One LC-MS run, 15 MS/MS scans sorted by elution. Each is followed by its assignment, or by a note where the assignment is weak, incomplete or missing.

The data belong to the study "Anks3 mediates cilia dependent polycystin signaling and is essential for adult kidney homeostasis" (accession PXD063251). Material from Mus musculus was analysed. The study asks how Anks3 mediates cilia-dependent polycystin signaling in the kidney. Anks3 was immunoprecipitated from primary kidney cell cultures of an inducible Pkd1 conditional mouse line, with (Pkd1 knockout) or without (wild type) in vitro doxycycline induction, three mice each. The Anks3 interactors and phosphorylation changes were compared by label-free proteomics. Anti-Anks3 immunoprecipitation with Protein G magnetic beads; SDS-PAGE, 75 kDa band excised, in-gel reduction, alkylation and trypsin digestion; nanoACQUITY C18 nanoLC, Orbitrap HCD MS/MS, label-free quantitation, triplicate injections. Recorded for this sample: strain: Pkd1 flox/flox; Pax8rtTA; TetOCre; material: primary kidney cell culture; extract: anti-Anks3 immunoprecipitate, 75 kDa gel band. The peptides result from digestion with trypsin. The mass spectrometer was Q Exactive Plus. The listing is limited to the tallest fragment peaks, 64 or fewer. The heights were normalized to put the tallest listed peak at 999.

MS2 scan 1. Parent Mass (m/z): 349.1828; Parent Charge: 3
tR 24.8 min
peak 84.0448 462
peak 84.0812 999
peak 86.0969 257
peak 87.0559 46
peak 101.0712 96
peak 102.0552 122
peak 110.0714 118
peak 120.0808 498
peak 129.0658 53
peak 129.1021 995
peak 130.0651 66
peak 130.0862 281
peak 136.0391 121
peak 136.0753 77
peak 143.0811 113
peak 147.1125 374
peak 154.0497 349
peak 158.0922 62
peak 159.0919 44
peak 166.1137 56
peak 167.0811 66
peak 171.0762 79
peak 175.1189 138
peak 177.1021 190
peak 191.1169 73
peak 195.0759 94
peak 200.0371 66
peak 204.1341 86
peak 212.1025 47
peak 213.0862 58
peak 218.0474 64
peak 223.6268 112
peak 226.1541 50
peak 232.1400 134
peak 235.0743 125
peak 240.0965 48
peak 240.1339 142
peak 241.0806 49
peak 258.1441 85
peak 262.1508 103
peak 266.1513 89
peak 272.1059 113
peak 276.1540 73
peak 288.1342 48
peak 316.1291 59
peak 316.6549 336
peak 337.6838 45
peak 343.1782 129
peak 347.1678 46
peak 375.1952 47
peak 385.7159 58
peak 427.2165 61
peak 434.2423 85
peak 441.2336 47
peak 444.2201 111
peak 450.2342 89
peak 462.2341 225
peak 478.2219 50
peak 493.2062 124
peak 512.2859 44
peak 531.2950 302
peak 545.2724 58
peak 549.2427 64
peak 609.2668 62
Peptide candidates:
- QEEKPC[Propionamide]IK - low, 40%
- anything else - low, 60%
Fragment matches: 147.1125 y1; 434.2423 y3; 531.2950 y4; 266.1513 y4(2+); 129.1021 y1-18; 130.0862 y1-17; 385.7159 y6-18(2+); 450.2342 y7-18(2+); 240.0965 b2-18; 241.0806 b2-17; 101.0712 a1; 343.1782 precursor-18(3+); 84.0448 immonium E-18; 84.0812 immonium K-17; 86.0969 immonium L/I; 102.0552 immonium E

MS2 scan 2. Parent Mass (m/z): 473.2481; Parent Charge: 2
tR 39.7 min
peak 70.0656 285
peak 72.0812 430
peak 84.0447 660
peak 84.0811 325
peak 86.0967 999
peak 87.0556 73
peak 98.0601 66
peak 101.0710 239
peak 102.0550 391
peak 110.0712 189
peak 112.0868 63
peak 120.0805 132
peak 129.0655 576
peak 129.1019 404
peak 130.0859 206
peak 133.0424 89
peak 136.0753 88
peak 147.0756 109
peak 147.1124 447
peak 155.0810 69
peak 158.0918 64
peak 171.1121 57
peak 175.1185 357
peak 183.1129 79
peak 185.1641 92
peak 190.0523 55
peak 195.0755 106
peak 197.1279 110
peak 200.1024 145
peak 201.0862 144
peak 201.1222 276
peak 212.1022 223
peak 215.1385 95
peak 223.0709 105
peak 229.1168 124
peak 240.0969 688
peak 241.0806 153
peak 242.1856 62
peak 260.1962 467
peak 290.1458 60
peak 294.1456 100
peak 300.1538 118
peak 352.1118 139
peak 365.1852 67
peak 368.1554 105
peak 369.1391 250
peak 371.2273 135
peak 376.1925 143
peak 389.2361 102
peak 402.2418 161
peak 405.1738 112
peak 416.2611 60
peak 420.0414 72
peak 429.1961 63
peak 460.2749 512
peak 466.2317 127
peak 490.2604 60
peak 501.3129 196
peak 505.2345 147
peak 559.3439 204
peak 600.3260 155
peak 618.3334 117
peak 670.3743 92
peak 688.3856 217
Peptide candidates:
- EQEVAELK - high, 90%
Modified residues: none
Matched intensity: 61%
Fragment matches: 147.1124 y1; 260.1962 y2; 389.2361 y3; 460.2749 y4; 559.3439 y5; 688.3856 y6; 129.1019 y1-18; 130.0859 y1-17; 242.1856 y2-18; 371.2273 y3-18; 670.3743 y6-18; 240.0969 b2-18; 241.0806 b2-17; 369.1391 b3-18; 102.0550 a1; 171.1121 internal VA; 201.0862 internal AE; 201.1222 internal EV-28; 229.1168 internal EV; 300.1538 internal EVA; 429.1961 internal EVAE; 72.0812 immonium V; 84.0447 immonium E-18; 84.0811 immonium K-17; 86.0967 immonium L/I; 101.0710 immonium Q

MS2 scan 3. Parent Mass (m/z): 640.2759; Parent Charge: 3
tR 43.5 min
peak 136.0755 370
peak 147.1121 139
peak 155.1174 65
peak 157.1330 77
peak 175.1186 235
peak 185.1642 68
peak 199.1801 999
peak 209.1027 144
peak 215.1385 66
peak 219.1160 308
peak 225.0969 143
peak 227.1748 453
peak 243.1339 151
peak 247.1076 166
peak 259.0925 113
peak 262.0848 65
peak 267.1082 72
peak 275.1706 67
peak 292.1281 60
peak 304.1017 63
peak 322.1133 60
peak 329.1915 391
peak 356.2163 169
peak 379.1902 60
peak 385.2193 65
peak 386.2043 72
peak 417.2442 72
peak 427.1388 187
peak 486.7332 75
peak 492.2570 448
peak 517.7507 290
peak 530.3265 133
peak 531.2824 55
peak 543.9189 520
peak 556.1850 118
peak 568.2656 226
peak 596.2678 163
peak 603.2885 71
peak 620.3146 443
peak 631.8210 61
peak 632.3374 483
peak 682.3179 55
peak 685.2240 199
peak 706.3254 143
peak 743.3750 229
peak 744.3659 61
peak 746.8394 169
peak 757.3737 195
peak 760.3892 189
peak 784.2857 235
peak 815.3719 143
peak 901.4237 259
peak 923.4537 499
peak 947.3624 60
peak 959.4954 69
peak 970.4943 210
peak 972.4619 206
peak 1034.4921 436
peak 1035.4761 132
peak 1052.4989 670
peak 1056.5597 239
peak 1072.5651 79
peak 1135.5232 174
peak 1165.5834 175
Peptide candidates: unknown

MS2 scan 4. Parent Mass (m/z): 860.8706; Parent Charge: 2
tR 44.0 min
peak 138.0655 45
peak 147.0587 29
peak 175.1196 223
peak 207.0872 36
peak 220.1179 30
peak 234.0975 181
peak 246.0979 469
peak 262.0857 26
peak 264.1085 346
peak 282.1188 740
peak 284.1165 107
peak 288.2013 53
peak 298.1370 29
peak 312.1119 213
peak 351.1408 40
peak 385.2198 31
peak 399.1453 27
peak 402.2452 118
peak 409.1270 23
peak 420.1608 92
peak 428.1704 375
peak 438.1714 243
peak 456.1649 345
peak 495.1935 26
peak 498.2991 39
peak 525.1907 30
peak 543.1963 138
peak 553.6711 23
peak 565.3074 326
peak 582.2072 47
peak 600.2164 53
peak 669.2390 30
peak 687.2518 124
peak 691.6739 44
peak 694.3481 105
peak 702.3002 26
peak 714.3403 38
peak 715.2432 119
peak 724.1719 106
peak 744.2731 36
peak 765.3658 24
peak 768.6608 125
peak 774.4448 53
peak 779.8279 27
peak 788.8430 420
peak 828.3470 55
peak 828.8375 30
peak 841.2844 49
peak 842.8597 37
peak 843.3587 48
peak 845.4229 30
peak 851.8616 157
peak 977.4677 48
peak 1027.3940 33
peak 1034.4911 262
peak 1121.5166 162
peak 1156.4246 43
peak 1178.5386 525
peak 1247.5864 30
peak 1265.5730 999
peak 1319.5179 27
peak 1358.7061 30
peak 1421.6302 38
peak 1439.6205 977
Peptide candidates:
- GSHC[Propionamide]SGSGDPAEYNLR - high, 90%
Modified residues: propionamide on C4
Matched intensity: 77%
Fragment matches: 175.1196 y1; 288.2013 y2; 402.2452 y3; 565.3074 y4; 694.3481 y5; 977.4677 y8; 1034.4911 y9; 1121.5166 y10; 1178.5386 y11; 1265.5730 y12; 1439.6205 y13; 788.8430 y14(2+); 282.1188 b3; 456.1649 b4; 543.1963 b5; 600.2164 b6; 687.2518 b7; 744.2731 b8; 1027.3940 b11; 1156.4246 b12; 385.2198 y3-17; 845.4229 y7-17; 779.8279 y14-18(2+); 264.1085 b3-18; 525.1907 b5-18; 582.2072 b6-18; 669.2390 b7-18; 841.2844 b9-18; 428.1704 a4; 851.8616 precursor-18(2+); 262.0857 internal C[Propionamide]S; 284.1165 internal HC[Propionamide]-28; 298.1370 internal PAE; 312.1119 internal HC[Propionamide]; 399.1453 internal SHC[Propionamide]

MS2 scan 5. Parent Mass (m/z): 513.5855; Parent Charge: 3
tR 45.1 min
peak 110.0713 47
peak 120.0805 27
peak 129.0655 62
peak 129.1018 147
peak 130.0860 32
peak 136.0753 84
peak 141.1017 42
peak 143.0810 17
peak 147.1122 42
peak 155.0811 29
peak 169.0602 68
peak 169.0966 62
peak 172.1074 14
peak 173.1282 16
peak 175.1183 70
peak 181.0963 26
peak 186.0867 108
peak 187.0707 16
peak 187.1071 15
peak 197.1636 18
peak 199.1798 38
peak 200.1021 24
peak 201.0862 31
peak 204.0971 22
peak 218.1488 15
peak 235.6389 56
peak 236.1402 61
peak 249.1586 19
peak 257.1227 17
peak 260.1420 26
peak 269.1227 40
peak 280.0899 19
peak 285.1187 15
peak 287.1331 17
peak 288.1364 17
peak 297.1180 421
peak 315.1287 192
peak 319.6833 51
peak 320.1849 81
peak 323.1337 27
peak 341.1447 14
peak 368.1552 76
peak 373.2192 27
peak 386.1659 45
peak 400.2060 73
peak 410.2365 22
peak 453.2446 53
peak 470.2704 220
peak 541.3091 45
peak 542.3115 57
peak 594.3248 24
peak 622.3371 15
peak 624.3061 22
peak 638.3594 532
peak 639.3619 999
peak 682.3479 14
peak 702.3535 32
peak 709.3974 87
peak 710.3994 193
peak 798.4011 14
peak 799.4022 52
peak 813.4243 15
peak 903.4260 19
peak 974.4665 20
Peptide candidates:
- KLYC[Carbamidomethyl]AN[Deamidated]GHTFQAK - low, 60%
- anything else - low, 40%
Fragment matches: 147.1122 y1; 218.1488 y2; 594.3248 y5; 903.4260 y8; 974.4665 y9; 129.1018 y1-18; 130.0860 y1-17; 110.0713 immonium H; 120.0805 immonium F; 136.0753 immonium Y

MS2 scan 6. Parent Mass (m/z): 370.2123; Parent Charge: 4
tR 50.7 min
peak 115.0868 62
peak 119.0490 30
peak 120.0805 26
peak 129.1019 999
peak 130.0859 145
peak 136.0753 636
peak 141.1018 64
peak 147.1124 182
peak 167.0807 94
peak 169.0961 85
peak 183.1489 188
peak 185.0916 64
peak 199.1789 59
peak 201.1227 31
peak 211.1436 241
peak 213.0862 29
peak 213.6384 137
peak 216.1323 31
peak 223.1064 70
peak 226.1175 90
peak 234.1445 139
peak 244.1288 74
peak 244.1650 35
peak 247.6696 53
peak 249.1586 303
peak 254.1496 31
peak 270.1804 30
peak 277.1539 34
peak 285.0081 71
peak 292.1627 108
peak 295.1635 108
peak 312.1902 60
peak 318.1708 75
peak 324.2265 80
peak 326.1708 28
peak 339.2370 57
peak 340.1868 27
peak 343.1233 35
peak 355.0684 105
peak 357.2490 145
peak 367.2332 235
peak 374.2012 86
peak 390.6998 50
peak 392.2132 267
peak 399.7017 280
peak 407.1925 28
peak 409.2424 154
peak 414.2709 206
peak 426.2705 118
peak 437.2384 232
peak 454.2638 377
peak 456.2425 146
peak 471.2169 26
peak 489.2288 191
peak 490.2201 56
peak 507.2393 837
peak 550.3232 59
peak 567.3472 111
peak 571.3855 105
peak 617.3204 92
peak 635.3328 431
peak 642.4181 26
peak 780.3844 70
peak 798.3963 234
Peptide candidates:
- DKPLIIYKN[Deamidated]GTSK - very high, 99%
Modified residues: deamidation on N9
Matched intensity: 75%
Species: Mus musculus
Fragment matches: 147.1124 y1; 234.1445 y2; 392.2132 y4; 507.2393 y5; 635.3328 y6; 318.1708 y6(2+); 798.3963 y7; 399.7017 y7(2+); 456.2425 y8(2+); 244.1288 b2; 454.2638 b4; 567.3472 b5; 129.1019 y1-18; 130.0859 y1-17; 374.2012 y4-18; 489.2288 y5-18; 617.3204 y6-18; 780.3844 y7-18; 390.6998 y7-18(2+); 226.1175 b2-18; 437.2384 b4-17; 550.3232 b5-17; 216.1323 a2; 426.2705 a4; 183.1489 internal PL-28; 211.1436 internal PL; 249.1586 internal IY-28; 277.1539 internal IY; 292.1627 internal YK; 324.2265 internal PLI; 339.2370 internal KPL; 407.1925 internal YKN[Deamidated]; 136.0753 immonium Y

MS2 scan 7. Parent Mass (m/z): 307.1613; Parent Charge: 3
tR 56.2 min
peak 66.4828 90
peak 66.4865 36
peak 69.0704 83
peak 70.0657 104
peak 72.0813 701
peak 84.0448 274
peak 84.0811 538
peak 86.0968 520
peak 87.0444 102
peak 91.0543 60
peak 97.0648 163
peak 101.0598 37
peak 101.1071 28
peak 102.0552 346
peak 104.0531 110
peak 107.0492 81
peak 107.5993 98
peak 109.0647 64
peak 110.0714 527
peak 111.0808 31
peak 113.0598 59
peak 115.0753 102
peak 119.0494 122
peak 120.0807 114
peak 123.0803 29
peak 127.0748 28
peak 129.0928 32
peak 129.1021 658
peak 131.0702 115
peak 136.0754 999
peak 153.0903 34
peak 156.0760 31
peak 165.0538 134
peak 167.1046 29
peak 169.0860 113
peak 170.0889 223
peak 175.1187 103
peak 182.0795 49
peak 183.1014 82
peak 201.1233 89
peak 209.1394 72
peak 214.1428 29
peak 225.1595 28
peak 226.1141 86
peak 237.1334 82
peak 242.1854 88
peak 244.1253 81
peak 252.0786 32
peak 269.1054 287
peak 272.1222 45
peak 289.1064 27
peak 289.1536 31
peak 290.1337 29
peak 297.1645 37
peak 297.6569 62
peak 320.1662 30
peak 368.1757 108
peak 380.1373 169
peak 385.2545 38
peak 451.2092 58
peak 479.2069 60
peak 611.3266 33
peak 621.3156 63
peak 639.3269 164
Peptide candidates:
- KLEMHVY - very low, 30%
- anything else - moderate, 70%
Fragment matches: 182.0795 y1; 242.1854 b2; 639.3269 b5; 320.1662 b5(2+); 225.1595 b2-17; 621.3156 b5-18; 101.1071 a1; 368.1757 internal MHV; 72.0813 immonium V; 84.0448 immonium E-18; 84.0811 immonium K-17; 86.0968 immonium L/I; 102.0552 immonium E; 104.0531 immonium M; 110.0714 immonium H; 136.0754 immonium Y

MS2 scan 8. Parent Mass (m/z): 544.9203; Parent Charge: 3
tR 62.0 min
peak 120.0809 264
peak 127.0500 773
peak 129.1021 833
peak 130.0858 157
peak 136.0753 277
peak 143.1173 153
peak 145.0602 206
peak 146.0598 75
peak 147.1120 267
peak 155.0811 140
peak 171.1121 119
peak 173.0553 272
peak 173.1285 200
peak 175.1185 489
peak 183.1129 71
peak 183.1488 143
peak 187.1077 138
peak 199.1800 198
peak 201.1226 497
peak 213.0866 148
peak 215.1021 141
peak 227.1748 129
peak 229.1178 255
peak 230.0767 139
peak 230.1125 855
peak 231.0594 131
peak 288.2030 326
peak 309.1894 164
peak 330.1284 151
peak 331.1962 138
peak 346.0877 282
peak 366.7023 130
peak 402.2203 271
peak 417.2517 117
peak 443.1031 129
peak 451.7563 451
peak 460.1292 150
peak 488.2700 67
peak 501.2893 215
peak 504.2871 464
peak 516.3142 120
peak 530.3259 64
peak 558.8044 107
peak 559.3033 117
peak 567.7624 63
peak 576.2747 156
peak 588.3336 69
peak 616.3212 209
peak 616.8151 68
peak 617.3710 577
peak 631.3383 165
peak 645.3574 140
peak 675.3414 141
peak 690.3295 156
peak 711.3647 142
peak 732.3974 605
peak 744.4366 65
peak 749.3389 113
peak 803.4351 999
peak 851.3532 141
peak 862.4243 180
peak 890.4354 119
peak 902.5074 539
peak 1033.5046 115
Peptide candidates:
- GDNDDDVVADISNRK - very high, 99%
Modified residues: none
Matched intensity: 48%
Species: Mus musculus
Cleavage: one end was not made by the enzyme
Fragment matches: 147.1120 y1; 417.2517 y3; 504.2871 y4; 617.3710 y5; 309.1894 y5(2+); 732.3974 y6; 366.7023 y6(2+); 803.4351 y7; 402.2203 y7(2+); 902.5074 y8; 451.7563 y8(2+); 501.2893 y9(2+); 558.8044 y10(2+); 616.3212 y11(2+); 173.0553 b2; 129.1021 y1-18; 130.0858 y1-17; 145.0602 a2; 330.1284 internal DDV; 346.0877 internal DDD; 460.1292 internal DNDD; 559.3033 y10(2+) M+1

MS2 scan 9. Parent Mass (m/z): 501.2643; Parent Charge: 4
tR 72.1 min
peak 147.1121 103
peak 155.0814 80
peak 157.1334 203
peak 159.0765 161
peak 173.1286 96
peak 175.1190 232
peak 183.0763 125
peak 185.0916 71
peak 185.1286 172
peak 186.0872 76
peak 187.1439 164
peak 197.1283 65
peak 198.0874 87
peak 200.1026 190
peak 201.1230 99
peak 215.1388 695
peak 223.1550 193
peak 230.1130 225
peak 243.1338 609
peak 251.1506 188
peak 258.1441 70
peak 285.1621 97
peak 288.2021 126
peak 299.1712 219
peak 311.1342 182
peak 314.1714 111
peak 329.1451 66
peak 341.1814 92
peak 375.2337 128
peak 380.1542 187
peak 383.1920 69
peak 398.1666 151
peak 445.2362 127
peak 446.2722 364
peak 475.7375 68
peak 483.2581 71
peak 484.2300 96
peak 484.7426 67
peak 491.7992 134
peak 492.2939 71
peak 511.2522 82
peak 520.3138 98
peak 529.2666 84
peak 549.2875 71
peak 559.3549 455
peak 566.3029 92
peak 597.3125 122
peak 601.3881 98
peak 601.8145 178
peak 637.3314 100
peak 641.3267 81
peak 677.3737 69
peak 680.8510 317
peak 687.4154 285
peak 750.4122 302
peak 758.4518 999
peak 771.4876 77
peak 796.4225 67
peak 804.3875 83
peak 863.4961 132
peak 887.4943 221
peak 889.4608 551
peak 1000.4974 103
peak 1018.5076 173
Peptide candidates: unidentified

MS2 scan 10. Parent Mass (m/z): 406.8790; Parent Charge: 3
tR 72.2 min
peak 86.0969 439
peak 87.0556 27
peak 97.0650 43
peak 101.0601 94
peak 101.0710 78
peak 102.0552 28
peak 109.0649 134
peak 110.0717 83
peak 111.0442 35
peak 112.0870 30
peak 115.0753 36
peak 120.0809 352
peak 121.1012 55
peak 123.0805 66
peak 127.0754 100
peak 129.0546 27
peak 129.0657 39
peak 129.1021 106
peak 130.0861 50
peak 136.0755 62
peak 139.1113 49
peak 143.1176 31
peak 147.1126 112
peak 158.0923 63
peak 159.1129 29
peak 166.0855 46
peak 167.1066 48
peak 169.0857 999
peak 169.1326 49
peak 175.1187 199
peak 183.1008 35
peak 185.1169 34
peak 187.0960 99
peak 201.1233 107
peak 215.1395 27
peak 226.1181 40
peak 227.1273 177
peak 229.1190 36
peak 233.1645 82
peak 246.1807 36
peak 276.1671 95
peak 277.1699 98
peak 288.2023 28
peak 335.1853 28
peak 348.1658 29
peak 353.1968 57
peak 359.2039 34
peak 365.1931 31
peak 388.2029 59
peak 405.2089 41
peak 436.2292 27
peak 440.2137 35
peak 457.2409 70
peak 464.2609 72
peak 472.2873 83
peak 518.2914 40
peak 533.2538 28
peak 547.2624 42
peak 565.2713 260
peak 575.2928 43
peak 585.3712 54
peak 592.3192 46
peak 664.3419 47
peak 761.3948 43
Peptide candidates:
- VGSVNPVENFR selected as M+1 - high, 90%
Modified residues: none
Matched intensity: 25%
Species: Mus musculus
Fragment matches: 175.1187 y1; 436.2292 y3; 565.2713 y4; 664.3419 y5; 761.3948 y6; 457.2409 b5; 158.0923 y1-17; 547.2624 y4-18; 226.1181 b3-18; 440.2137 b5-17; 129.1021 a2; 87.0556 immonium N; 102.0552 immonium E; 112.0870 immonium R-17; 120.0809 immonium F

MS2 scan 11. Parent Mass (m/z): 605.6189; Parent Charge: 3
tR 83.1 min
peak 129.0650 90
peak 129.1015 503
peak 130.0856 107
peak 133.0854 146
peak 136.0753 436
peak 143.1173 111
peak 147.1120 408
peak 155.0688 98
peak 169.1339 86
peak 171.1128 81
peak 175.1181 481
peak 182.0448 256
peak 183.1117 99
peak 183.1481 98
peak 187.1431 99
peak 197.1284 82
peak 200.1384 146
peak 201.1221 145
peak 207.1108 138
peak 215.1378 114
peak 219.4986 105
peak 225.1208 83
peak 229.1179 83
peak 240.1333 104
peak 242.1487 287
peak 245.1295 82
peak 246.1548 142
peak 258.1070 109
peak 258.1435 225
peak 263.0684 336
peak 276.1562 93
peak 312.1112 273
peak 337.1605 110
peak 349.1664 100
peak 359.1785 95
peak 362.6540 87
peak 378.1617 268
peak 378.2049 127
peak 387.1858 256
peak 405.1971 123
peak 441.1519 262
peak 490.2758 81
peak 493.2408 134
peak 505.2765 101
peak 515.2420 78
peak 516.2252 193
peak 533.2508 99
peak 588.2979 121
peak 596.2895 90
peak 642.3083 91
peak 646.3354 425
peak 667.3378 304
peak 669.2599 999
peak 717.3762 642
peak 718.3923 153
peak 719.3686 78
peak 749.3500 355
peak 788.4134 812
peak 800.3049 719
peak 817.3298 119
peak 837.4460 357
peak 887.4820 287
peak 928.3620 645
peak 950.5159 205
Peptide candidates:
- C[Propionamide]HELDMQVAALQEEK - moderate, 75%
- anything else - very low, 25%
Fragment matches: 147.1120 y1; 276.1562 y2; 405.1971 y3; 533.2508 y4; 646.3354 y5; 717.3762 y6; 788.4134 y7; 887.4820 y8; 312.1112 b2; 441.1519 b3; 669.2599 b5; 800.3049 b6; 928.3620 b7; 129.1015 y1-18; 130.0856 y1-17; 258.1435 y2-18; 387.1858 y3-18; 515.2420 y4-18; 516.2252 y4-17; 143.1173 internal VA-28; 171.1128 internal VA; 201.1221 internal LD-28; 229.1179 internal LD; 242.1487 internal LQ; 258.1070 internal QE

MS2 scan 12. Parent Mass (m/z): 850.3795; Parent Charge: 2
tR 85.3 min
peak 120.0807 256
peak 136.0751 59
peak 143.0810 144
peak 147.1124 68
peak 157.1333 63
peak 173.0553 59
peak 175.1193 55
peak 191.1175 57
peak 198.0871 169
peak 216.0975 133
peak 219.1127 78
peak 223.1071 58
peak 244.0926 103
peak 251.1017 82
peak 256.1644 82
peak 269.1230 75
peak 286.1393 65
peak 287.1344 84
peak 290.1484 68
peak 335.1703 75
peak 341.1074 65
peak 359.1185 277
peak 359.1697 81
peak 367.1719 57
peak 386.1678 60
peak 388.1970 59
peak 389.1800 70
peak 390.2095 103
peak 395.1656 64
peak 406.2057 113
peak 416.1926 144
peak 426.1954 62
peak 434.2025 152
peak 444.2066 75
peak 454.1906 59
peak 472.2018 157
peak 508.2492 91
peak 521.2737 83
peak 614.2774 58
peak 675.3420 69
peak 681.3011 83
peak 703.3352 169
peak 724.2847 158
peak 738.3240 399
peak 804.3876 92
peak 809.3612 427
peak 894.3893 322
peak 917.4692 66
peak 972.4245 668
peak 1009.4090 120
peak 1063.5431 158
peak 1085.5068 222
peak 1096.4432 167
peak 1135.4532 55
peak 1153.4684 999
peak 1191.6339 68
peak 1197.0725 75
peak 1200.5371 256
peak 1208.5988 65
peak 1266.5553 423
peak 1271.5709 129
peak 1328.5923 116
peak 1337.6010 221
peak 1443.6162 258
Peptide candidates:
- GSAFAIGSDGLC[Carbamidomethyl]C[Propionamide]QSR - high, 90%
Modified residues: carbamidomethylation on C12 and propionamide on C13
Matched intensity: 39%
Species: Mus musculus
Fragment matches: 175.1193 y1; 390.2095 y3; 724.2847 y5; 894.3893 y7; 1009.4090 y8; 1096.4432 y9; 1153.4684 y10; 1266.5553 y11; 1337.6010 y12; 216.0975 b3; 434.2025 b5; 1135.4532 y10-18; 198.0871 b3-18; 416.1926 b5-18; 406.2057 a5; 286.1393 internal DGL; 290.1484 internal AFA; 120.0807 immonium F

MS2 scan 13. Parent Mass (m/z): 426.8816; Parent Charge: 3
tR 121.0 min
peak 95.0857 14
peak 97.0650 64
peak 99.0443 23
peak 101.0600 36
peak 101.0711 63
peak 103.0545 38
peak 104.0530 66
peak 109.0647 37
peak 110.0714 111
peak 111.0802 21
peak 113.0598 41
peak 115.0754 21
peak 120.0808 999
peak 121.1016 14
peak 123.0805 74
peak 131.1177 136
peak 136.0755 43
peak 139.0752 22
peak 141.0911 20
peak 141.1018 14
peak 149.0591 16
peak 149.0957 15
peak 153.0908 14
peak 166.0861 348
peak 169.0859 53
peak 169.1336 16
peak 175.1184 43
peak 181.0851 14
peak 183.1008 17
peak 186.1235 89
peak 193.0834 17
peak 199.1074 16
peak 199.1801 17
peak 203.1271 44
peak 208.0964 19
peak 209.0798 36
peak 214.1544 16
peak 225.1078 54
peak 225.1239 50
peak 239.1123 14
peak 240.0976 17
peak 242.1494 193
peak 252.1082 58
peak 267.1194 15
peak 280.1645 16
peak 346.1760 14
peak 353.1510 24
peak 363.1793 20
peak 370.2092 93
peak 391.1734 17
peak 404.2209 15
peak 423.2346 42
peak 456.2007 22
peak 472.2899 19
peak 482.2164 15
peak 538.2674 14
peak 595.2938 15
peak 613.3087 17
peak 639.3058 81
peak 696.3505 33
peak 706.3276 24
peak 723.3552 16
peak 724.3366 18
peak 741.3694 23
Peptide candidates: not identified

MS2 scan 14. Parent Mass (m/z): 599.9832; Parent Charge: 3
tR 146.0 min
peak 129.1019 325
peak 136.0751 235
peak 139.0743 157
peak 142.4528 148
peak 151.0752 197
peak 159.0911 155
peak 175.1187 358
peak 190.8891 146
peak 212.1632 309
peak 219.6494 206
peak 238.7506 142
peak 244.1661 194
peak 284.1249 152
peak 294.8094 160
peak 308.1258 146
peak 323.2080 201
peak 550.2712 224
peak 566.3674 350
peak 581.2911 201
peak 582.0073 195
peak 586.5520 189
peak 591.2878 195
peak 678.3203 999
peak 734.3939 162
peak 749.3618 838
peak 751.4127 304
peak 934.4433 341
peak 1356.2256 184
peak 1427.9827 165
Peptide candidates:
- QPPLMLALGQASE[Methyl]C[Carbamidomethyl]LR - low, 40%
- anything else - low, 60%
Fragment matches: 175.1187 y1; 591.2878 y4; 678.3203 y5; 749.3618 y6; 934.4433 y8; 751.4127 b7; 550.2712 b5-17; 734.3939 b7-17

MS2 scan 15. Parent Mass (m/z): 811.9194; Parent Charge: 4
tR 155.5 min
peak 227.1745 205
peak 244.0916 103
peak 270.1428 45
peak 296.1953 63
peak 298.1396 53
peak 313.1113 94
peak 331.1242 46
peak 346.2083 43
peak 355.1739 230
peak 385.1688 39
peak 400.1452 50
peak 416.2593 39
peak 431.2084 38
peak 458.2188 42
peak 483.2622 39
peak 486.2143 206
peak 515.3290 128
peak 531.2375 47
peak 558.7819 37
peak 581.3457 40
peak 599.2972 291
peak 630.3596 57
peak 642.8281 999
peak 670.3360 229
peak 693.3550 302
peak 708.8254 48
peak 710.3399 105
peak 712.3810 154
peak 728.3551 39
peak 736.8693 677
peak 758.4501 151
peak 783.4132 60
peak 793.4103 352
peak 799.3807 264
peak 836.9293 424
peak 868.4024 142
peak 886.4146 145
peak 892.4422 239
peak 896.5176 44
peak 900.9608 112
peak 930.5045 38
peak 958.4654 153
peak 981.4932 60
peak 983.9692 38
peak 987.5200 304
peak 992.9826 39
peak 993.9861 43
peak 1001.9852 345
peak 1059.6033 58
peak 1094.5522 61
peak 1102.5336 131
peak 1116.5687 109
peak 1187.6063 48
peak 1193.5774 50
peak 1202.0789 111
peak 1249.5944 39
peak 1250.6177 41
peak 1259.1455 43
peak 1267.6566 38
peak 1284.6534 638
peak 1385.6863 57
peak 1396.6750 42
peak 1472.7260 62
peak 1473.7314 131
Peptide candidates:
- ILPAWM[Oxidation]LAESLSDQSLSTPAEGGDKDVIQR selected as M+1 - high, 85%
- anything else - very low, 15%
Modified residues: oxidation on M6
Matched intensity: 71%
Species: Mus musculus
Fragment matches: 416.2593 y3; 515.3290 y4; 630.3596 y5; 758.4501 y6; 930.5045 y8; 987.5200 y9; 1116.5687 y10; 558.7819 y10(2+); 1187.6063 y11; 1284.6534 y12; 642.8281 y12(2+); 1385.6863 y13; 693.3550 y13(2+); 1472.7260 y14; 736.8693 y14(2+); 793.4103 y15(2+); 836.9293 y16(2+); 900.9608 y17(2+); 958.4654 y18(2+); 1001.9852 y19(2+); 1202.0789 y23(2+); 227.1745 b2; 581.3457 b5; 728.3551 y14-17(2+); 892.4422 y17-17(2+); 992.9826 y19-18(2+); 1193.5774 y23-17(2+); 244.0916 internal DQ; 270.1428 internal TPA; 298.1396 internal PAE; 313.1113 internal SDQ-18; 331.1242 internal SDQ; 355.1739 internal PAW; 1473.7314 y14 M+1